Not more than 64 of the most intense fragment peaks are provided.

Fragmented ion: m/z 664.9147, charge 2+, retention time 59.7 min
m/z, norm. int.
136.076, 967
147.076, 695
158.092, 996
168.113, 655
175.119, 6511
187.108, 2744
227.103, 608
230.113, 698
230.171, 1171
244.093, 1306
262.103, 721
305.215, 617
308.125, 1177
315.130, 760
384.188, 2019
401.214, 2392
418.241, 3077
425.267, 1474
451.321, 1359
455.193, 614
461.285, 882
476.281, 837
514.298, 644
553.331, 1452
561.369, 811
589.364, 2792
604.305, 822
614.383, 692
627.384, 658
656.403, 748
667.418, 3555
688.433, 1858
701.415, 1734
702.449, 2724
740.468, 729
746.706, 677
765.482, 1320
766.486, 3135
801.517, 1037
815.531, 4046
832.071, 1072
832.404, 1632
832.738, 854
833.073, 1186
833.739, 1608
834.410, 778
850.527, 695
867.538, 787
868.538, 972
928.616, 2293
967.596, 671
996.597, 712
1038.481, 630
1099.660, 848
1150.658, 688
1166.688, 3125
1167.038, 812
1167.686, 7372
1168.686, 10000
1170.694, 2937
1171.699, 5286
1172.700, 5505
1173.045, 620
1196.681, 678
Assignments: 158.092 = y(1)-NH3, 175.119 = y(1), 305.215 = intact tag, 384.188 = y(3)-NH3, 401.214 = y(3), 476.281 = b(2), 514.298 = y(4), 561.369 = a(3), 589.364 = b(3), 627.384 = y(5), 656.403 = p-NH3^2+, 702.449 = b(4), 740.468 = y(6), 815.531 = b(5), 928.616 = b(6), 967.596 = y(8)
Top candidate: (tmtpro)-GNIILIPER - 99%
Formula: C54[13C]7H106N14[15N]2O16
Calculated mass: 1327.8148 Da
Precursor mass error: +0.0 ppm
Intensity explained: 26%
Backbone bonds with an ion: 7 of 8
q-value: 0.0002
Source protein: Phospholipid phosphatase-related protein type 4 (Plppr4, Q7TME0)
Position in protein: 735-743
Observed mass: 1327.815 Da
Order taken from the database: P7-E8

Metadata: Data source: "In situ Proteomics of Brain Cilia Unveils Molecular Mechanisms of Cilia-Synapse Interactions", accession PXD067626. The analysed material came from Mus musculus. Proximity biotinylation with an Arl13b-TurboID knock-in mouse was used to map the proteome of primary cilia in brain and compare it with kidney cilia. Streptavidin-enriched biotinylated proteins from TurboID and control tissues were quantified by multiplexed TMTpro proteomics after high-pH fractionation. Experimental condition: extract: streptavidin-enriched biotinylated proteins; fraction: fraction 6. Digested with trypsin. Dissociation method: HCD.